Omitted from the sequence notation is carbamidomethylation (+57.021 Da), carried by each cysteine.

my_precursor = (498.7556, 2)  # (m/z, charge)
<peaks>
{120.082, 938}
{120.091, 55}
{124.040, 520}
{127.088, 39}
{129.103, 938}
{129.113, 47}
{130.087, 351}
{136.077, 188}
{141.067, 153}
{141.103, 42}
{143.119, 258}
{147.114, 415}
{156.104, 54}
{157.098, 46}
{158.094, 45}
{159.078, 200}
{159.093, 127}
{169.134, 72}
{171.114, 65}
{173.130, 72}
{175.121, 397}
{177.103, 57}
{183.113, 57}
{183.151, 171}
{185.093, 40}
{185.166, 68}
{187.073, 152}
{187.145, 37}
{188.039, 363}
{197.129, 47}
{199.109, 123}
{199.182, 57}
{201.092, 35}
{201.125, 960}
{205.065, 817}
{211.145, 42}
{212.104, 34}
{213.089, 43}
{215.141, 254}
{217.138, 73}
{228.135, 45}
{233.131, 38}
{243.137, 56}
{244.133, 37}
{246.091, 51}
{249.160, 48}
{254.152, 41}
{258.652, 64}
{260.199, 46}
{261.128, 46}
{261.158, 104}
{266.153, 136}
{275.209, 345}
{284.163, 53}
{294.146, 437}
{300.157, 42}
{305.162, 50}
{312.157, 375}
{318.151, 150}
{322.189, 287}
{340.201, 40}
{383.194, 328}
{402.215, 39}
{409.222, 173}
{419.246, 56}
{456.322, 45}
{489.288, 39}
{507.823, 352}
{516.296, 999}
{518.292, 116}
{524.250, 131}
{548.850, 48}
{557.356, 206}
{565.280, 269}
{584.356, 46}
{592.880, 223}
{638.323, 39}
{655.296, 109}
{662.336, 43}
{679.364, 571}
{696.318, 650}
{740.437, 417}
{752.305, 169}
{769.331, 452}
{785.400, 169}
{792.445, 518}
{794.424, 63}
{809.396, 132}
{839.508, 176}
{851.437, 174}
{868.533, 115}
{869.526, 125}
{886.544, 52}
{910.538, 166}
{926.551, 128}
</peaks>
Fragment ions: 120.082 [F immonium], 129.113 [R immonium], 136.077 [Y immonium], 141.067 [b2-CH4SO], 158.094 [y1-NH3], 175.121 [y1], 205.065 [b2], 254.152 [b3-CH4SO], 258.652 [y4 2+], 305.162 [y2-NH3], 318.151 [b3], 322.189 [y2], 402.215 [y3-NH3], 419.246 [y3], 516.296 [y4], 662.336 [y5-NH3], 679.364 [y5], 792.445 [y6]
Possible sequences: {"GM(+15.99)IYPPFR": "secure"}
Formula: C47H69N11O11S
Theoretical neutral mass: 995.4899 Da
Intensity explained: 30%
Observed mass: 995.497 Da

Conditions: The sample was sourced from Arabidopsis thaliana. Sample conditions: strain: Col-0; genotype: wild type; material: seedlings (cotyledons); treatment: lincomycin; time: 6 days after sowing; extract: soluble protein fraction. Protein cleavage by trypsin. Data were collected on Q Exactive.